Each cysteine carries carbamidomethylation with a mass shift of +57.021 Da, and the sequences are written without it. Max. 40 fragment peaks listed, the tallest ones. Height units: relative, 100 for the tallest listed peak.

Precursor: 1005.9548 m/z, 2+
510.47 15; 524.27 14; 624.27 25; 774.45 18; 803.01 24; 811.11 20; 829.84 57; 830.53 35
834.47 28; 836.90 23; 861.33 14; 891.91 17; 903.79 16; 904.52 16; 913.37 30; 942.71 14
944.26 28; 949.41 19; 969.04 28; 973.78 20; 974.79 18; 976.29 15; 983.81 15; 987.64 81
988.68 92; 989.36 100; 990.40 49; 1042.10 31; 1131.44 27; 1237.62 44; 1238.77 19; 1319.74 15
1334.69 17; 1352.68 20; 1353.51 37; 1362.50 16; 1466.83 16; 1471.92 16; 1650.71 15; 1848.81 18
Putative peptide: VSTGNSLDM[+15.9949]TPQDEEMIK [highly likely, 85%]
Mods: oxidation on M9
Chemical formula: C81H135N21O34S2
Calculated mass: 2009.8922 Da
Precursor error: +1.4 ppm
Matched intensity: 29%
Bonds covered: 5 of 17
Protein's organism: Ceratopteris richardii
Residues whose order the peaks leave open: V1-S2, T3-L7, M9-T10, P11-D13, E14-K18
Peak identities:
| m/z | ion |
|---|---|
| 774.45 | b8 |
| 904.52 | b9-NH3 |
| 913.37 | y16++ |
| 989.36 | y8 |
| 990.40 | y8 M+1 |
| 1237.62 | y10 |
| 1238.77 | y10 M+1 |
| 1334.69 | y11-H2O or a13 |
| 1352.68 | y11 |
| 1362.50 | b13 |

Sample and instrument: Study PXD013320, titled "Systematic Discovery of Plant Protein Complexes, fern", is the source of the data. organism=Ceratopteris richardii. The sample: run type: fraction series; material: frond extract; extract: native extract, size exclusion chromatography. Digestion was done with trypsin. Instrument of acquisition: Orbitrap Fusion. Low-resolution MS/MS; allow 0.5 m/z on fragment masses.